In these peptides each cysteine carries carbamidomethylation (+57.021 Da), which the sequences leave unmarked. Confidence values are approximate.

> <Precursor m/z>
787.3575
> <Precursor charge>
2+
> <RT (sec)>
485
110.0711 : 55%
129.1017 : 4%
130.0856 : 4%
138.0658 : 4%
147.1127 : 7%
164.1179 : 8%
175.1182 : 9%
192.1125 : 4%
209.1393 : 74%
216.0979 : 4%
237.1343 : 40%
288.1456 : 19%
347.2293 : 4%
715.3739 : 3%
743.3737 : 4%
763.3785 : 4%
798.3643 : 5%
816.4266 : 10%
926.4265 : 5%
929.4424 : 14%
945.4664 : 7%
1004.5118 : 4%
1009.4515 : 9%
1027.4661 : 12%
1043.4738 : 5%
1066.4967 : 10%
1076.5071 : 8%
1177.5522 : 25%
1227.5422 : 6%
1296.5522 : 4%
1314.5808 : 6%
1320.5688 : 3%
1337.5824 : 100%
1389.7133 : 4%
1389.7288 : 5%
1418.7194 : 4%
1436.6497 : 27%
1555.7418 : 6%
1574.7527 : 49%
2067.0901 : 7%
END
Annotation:
175.1182: y1 +R
715.3739: y5
816.4266: y6 +T
945.4664: y7 +E
1076.5071: y8 +M
1177.5522: y9 +T
1337.5824: y10 +C
1436.6497: y11 +V
237.1343: b2 +HV
1320.5688: y10-NH3
209.1393: a2
110.0711: imm H
Putative peptide: HVCTMETYITYR
Confidence in the match: very high, 99%
Mods: only the fixed ones
Theoretical neutral mass: 1572.7065 Da
Intensity explained: 62%
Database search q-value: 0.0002
Neutral mass: 1572.700 Da
Residues the ladder does not order: Y8-Y11

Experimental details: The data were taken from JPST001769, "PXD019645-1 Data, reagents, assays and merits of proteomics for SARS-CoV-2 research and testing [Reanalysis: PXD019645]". The data also served to build spectral libraries for DIA and PRM assays of SARS-CoV-2 proteins. enzyme=trypsin. Analysis was carried out on Orbitrap Fusion Lumos.